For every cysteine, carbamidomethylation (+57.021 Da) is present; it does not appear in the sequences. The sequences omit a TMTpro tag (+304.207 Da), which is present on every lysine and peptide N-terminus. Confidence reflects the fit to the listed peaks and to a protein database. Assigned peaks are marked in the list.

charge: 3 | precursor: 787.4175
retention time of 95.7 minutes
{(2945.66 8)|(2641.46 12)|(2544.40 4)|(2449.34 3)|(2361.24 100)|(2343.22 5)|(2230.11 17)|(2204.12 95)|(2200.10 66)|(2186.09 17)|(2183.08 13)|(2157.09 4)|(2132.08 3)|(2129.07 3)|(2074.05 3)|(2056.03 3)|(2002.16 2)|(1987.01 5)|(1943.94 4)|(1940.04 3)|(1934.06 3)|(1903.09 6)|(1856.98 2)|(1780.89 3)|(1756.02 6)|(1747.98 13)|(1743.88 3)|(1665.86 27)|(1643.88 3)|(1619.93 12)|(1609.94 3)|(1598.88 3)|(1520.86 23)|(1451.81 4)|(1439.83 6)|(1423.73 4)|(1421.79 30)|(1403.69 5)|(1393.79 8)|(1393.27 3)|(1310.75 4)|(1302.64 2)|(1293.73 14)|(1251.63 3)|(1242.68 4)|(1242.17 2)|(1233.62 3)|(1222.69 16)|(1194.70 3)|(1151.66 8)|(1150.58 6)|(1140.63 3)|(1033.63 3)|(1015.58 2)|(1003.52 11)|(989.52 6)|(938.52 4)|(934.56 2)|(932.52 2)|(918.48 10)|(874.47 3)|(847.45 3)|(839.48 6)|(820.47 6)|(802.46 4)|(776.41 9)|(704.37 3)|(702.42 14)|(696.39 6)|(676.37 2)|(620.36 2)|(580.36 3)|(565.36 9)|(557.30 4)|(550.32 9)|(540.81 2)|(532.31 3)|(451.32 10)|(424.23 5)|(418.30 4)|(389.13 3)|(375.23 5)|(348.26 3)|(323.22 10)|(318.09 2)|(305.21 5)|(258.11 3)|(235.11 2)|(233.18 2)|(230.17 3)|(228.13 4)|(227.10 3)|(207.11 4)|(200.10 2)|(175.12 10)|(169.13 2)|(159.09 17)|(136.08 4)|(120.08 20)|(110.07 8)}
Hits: no peptide assigned
Measured neutral mass: 2359.231 Da

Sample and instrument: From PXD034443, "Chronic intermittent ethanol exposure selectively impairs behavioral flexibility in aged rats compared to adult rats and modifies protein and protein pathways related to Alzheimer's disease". The specimen is from Rattus norvegicus. The sample: material: hippocampus; time: aged (70 weeks old at start); tmt mix: ethanol gavage and water gavage rats; fraction: 24. Proteolytic enzyme: trypsin. Source instrument: Q Exactive HF.